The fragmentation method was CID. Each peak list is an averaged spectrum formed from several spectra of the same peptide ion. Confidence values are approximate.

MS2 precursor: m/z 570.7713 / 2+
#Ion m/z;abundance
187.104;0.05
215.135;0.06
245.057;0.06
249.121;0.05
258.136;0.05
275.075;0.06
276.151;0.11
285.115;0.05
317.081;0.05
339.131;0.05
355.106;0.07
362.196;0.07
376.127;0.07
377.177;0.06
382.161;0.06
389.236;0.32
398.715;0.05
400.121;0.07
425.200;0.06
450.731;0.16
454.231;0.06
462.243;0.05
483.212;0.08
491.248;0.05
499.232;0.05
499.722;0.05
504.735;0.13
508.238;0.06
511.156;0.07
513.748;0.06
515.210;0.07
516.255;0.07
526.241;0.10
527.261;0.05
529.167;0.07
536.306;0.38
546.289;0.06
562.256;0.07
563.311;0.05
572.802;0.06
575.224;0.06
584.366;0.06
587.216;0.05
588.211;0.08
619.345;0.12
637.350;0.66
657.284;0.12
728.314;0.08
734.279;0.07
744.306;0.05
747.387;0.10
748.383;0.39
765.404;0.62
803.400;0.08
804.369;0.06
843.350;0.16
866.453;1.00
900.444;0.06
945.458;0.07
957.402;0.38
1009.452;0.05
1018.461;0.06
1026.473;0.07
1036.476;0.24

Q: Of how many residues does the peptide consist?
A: Length: 9 residues.

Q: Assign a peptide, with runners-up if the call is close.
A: NC(+57.02)TQTFLEK
Assignment confidence: very strong, 99%
Next best: none found

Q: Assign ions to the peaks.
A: 866.453 [y7] | 637.350 [y5] | 765.404 [y6] | 748.383 [y6-NH3] | 536.306 [y4] | 389.236 [y3] | 504.735 [y8-H2O 2+] | 619.345 [y5-H2O] | 276.151 [y2] | 747.387 [y6-H2O] | 588.211 [b5-NH3] | 1026.473 [y8] | 376.127 [b3] | 562.256 [parent-NH3 2+] | 734.279 [b6-H2O] | 513.748 [y8 2+] | 275.075 [b2] | 377.177 [int QTF] | 258.136 [y2-H2O] | 1009.452 [y8-NH3] | 587.216 [b5-H2O] | 491.248 [int TFLE] | 249.121 [int TF]

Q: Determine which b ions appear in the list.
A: b2 and b3.

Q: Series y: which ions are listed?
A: y2, y3, y4, y5, y6, y7 and y8.